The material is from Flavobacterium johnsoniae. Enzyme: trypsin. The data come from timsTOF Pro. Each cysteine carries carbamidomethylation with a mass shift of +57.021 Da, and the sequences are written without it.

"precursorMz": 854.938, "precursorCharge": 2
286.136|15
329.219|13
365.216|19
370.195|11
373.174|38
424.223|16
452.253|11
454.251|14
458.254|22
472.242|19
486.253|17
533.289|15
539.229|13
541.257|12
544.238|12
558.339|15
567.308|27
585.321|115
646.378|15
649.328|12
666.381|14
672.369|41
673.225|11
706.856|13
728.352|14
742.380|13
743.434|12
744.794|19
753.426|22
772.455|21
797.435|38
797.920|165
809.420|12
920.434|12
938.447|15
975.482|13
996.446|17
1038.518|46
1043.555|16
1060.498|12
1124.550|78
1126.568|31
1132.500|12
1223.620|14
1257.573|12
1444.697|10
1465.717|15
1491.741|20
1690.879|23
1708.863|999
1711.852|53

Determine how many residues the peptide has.
Length: 15 residues.

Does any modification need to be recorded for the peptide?
Negative.

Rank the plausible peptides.
DKELVSVEDELSFAK (0.99)

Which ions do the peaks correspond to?
365.22	y3+
373.17	b3+
452.25	y4+
486.25	b4+
567.31	b5-H2O+
585.32	b5+
672.37	b6+
753.43	b7-H2O+
797.44	y14++
809.42	y7+
920.43	y8-H2O+
938.45	y8+
1124.55	y10+
1223.62	y11+
1465.72	y13+
1491.74	b13+
1708.86	p+

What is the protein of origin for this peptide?
Histidine kinase (BKM63_00585, A0A1J7CD20), residues 212 to 226; the same sequence is also encoded elsewhere (other genes: 1).